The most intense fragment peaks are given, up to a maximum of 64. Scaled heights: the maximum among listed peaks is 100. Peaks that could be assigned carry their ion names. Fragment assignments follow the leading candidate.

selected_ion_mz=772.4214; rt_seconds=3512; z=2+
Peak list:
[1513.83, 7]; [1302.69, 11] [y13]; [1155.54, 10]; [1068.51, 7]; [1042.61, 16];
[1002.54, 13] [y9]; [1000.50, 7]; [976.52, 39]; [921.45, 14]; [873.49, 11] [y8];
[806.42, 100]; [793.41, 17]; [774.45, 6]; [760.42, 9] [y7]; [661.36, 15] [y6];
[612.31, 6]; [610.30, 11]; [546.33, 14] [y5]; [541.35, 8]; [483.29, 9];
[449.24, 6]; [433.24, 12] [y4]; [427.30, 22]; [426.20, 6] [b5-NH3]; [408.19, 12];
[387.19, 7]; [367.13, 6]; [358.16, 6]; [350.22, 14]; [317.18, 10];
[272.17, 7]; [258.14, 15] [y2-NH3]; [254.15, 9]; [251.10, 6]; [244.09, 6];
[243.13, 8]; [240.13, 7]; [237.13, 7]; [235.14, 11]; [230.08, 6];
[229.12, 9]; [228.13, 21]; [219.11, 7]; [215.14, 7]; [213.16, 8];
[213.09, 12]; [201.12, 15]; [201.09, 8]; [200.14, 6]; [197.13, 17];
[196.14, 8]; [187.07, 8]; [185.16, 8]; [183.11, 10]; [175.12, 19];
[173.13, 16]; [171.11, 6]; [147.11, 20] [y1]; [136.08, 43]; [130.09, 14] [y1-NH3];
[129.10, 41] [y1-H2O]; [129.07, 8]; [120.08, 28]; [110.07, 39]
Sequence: QLGGSVELVDIGTQK (high)
PTMs: none; Precursor neutral mass: 1542.828 Da
Probably mixed in: GAVYSFDPVGSYQR (2+), giving b2 129.07, y1 175.12, b3 228.13, y5 610.30, y7 806.42, y8 921.45, y9 1068.51, y10 1155.54

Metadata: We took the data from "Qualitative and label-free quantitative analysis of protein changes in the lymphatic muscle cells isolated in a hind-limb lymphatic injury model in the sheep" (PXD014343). Derived from Ovis aries. Recorded for this sample: material: primary lymphatic muscle cells (cultured); medium: DMEM high glucose with 10% fetal bovine serum; pooling: cells pooled from three sheep by leg of origin. Protein digestion was performed with trypsin. The experiment used Q Exactive as its mass spectrometer.